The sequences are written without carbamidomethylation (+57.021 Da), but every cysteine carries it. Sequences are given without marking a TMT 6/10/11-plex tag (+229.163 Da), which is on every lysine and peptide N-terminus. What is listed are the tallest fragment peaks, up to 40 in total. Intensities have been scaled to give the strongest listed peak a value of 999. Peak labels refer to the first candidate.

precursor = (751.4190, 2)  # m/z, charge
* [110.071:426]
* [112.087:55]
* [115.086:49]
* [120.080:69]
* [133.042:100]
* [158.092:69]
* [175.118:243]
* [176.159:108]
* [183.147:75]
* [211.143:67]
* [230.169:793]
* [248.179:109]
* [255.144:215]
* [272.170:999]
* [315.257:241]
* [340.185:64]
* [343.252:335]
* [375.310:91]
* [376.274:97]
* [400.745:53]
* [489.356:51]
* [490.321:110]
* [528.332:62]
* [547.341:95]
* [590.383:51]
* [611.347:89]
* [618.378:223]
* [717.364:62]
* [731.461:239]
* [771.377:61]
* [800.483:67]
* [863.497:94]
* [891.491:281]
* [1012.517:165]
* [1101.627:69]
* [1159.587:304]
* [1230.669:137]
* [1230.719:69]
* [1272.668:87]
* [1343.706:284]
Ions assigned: 175.118: y1, 272.170: y2, 611.347: y5, 771.377: y6, 1012.517: y9, 1159.587: y10, 343.252: b1, 490.321: b2, 547.341: b3, 618.378: b4, 731.461: b5, 891.491: b6, 1101.627: b8, 1230.669: b9, 158.092: y1-17, 255.144: y2-17, 315.257: a1, 590.383: a4, 863.497: a6, 183.147: internal PL-28, 211.143: internal PL, 340.185: internal PLE, 112.087: Imm-R-17, 120.080: Imm-F, 133.042: Imm-C(cam), 230.169: whole tag
Top hit: LFGALCPLEPR
Est. probability: 0.99
Modifications: only the fixed ones | Elemental formula: C66[13C]4H113N16[15N]O17S | Theoretical neutral mass: 1500.8326 Da | Mass error: -6.1 ppm | Explained intensity: 76% | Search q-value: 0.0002 | Organism: Nematostella vectensis | Order not shown by the fragments: P7-L8

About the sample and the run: The sample was obtained from Nematostella vectensis. enzyme=trypsin. Mass spectrometer: Q Exactive.